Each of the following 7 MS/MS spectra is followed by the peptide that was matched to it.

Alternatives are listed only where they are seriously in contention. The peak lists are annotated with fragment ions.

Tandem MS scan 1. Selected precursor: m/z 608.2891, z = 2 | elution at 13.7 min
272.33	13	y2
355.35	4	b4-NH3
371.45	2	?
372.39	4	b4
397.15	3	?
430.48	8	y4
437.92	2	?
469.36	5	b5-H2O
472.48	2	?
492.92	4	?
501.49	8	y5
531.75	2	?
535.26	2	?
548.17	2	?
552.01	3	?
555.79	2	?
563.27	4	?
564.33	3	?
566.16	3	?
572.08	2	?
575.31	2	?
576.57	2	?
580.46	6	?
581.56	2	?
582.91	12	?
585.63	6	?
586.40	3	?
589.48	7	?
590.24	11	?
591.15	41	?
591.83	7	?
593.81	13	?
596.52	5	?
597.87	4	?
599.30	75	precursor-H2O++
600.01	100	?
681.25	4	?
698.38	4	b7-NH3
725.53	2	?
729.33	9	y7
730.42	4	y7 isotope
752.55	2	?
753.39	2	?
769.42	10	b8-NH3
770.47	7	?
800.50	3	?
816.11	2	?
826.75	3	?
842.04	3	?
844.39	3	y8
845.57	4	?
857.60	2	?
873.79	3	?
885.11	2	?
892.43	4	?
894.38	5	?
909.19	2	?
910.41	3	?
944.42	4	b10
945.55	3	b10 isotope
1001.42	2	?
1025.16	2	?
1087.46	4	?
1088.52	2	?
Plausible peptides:
  QSGVDNNASAPR (near certain, 99%)
Elemental formula: C47H78N18O20 | Calculated monoisotopic mass: 1214.5640 Da | Neutral mass: 1214.564 Da

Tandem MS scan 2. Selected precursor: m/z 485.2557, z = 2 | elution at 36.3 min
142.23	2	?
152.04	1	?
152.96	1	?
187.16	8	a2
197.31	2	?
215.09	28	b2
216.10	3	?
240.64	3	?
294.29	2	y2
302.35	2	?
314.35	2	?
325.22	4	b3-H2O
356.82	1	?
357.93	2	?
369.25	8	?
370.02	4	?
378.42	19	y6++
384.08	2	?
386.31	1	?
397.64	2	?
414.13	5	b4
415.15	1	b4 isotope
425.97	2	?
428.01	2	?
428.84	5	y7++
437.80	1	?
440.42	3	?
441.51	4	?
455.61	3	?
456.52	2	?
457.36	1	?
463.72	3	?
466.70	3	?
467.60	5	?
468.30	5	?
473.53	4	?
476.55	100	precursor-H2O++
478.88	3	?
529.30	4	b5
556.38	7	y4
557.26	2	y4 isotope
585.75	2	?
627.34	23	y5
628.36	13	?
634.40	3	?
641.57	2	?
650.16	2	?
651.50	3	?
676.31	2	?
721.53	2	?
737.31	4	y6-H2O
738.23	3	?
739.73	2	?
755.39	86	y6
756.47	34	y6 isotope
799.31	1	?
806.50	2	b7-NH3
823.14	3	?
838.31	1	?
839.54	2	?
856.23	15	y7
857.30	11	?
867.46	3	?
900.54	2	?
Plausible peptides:
  ITQADFFK (near certain, 99%)
Elemental formula: C46H68N10O13 | Calculated monoisotopic mass: 968.4967 Da | Neutral mass: 968.497 Da

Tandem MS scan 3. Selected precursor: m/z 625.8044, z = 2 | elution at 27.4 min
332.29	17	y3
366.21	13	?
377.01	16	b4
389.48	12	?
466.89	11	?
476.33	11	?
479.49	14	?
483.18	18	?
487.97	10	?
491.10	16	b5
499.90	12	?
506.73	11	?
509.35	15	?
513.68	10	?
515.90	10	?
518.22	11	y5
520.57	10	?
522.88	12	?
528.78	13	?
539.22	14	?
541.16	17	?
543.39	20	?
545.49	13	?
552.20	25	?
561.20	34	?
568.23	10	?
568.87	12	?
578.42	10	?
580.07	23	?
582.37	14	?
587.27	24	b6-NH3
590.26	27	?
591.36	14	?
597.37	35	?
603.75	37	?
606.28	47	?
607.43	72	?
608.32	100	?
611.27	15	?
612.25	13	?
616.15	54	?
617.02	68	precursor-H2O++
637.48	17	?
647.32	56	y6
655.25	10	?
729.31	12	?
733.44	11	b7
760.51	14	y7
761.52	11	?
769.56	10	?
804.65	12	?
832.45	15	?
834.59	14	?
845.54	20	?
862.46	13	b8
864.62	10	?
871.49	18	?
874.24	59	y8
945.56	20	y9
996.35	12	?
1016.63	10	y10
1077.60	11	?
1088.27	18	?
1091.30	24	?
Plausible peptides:
  FSAANLEEGANK (near certain, 99%)
Elemental formula: C53H83N15O20 | Calculated monoisotopic mass: 1249.5939 Da | Neutral mass: 1249.594 Da

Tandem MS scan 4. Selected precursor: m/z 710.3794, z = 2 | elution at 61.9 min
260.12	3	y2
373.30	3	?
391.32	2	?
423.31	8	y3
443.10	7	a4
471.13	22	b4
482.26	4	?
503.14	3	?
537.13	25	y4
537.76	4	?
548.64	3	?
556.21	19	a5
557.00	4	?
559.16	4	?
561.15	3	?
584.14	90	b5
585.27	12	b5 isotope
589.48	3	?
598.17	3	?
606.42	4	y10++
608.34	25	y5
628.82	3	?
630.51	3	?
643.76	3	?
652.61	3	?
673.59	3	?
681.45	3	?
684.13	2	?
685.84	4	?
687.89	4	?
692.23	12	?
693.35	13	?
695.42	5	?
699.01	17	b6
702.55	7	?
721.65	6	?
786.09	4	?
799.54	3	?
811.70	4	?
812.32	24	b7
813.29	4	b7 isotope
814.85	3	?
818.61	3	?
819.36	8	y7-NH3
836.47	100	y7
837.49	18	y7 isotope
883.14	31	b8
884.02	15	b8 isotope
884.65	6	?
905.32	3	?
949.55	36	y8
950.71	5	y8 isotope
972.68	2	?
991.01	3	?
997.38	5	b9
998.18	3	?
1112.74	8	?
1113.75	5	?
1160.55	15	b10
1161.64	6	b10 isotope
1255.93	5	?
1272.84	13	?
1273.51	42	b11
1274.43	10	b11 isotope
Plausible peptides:
  [-17.0265]-QPVYIDLANYIK (near certain, 99%)
Elemental formula: C68H102N14O19 | Calculated monoisotopic mass: 1418.7446 Da | Neutral mass: 1418.744 Da

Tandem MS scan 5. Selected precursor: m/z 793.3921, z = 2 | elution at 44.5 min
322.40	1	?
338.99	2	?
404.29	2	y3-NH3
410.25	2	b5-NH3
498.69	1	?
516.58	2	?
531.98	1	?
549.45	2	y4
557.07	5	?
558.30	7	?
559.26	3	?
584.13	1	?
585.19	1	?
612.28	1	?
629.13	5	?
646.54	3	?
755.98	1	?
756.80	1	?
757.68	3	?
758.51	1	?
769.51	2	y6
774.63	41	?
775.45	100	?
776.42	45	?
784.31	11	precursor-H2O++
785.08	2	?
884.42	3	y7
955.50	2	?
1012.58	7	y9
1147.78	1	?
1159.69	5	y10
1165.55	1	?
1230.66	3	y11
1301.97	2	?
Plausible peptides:
  QGVAAFGADGYQVFR (near certain, 99%)
Elemental formula: C72H104N20O21 | Calculated monoisotopic mass: 1584.7685 Da | Neutral mass: 1584.770 Da

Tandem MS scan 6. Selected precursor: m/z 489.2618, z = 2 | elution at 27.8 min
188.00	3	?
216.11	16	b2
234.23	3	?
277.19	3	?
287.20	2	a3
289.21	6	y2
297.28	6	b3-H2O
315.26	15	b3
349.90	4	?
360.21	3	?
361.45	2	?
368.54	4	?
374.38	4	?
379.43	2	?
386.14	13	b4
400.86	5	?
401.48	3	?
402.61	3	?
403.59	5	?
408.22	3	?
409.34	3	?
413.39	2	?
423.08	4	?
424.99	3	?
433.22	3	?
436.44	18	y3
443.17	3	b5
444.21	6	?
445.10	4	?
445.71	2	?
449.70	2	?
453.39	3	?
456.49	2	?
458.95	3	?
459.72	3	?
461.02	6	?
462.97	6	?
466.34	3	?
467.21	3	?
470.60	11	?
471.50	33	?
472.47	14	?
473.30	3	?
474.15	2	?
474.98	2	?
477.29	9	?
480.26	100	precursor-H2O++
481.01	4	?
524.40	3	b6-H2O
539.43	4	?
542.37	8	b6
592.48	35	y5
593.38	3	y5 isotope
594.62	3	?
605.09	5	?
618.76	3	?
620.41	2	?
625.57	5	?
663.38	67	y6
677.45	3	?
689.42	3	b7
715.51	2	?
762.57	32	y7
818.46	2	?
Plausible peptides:
  NTVAGVFNR (near certain, 99%)
Elemental formula: C42H68N14O13 | Calculated monoisotopic mass: 976.5090 Da | Neutral mass: 976.509 Da

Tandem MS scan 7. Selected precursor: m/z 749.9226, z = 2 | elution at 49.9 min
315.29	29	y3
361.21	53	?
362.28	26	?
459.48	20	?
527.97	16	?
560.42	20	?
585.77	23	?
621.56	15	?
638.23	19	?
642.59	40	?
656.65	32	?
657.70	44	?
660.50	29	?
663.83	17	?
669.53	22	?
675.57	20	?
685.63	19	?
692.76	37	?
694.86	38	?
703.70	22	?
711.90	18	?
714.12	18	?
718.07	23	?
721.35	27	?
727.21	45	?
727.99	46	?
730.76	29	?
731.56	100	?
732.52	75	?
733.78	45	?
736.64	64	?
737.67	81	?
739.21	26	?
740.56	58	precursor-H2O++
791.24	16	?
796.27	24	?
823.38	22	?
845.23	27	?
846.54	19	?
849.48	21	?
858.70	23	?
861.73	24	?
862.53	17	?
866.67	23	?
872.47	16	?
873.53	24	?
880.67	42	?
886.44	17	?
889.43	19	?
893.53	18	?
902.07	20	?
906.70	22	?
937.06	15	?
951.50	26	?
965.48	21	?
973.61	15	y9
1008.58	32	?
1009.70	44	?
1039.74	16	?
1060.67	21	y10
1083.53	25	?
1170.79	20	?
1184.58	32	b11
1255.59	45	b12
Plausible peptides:
  LLVLSDIEETAAPK (very likely, 90%)
Elemental formula: C67H115N15O23 | Calculated monoisotopic mass: 1497.8290 Da | Neutral mass: 1497.831 Da

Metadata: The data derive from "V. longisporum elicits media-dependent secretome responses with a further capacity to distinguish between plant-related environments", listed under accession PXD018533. The material is from Verticillium longisporum. Conditions of this sample: strain: Vl43; material: culture supernatant (exoproteome); medium: simulated xylem medium; time: 4 days in test medium after 4 days pre-culture. The protease used was trypsin. The measurements used LTQ Orbitrap Velos as the mass spectrometer and CID for fragmentation. Low-resolution MS/MS; allow 0.5 m/z on fragment masses.